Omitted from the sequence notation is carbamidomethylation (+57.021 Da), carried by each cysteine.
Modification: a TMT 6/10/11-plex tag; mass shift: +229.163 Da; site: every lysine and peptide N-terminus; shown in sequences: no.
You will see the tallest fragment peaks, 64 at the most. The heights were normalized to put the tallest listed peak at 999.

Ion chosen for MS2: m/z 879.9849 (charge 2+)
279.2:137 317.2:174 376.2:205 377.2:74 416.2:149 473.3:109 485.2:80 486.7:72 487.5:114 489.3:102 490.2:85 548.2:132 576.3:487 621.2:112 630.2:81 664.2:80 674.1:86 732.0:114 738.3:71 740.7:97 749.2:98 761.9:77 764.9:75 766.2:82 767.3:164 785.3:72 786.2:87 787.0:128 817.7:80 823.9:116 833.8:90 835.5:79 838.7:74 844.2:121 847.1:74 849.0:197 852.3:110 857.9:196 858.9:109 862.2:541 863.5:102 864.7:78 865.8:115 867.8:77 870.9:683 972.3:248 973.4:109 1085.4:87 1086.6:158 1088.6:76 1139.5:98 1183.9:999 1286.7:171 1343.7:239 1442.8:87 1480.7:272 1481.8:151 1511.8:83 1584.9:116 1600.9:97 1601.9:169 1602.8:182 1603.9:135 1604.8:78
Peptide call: SVCPPTTLTGVLER - 0.99
Mods: only the fixed ones
Chemical formula: C73[13C]4H132N19[15N]O24S
Calculated monoisotopic mass: 1757.9549 Da
Matched intensity: 33%
Protein: Transcriptional repressor NF-X1 (NFX1, Q12986)
Residues the ladder does not order: P5-E13
Marked peaks: y10 1086.6, y11 1183.9, y12 1343.7, y13 1442.8, b1 317.2, b2 416.2, b3 576.3, b13 1584.9, a3 548.2, parent-H2O²⁺ 870.9

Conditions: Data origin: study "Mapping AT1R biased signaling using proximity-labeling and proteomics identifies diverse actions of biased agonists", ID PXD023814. Taxonomy: Homo sapiens. Conditions of this sample: material: cells (streptavidin-enriched proximity-labeled proteins); genotype: doxycycline-inducible AT1R-APEX overexpression; extract: biotin-streptavidin enrichment; method: TMT multiplexed labeling, Orbitrap. Enzyme used for proteolysis: trypsin. The peptide ions were fragmented by CID. The fragment scans are low resolution (about ±0.5 m/z).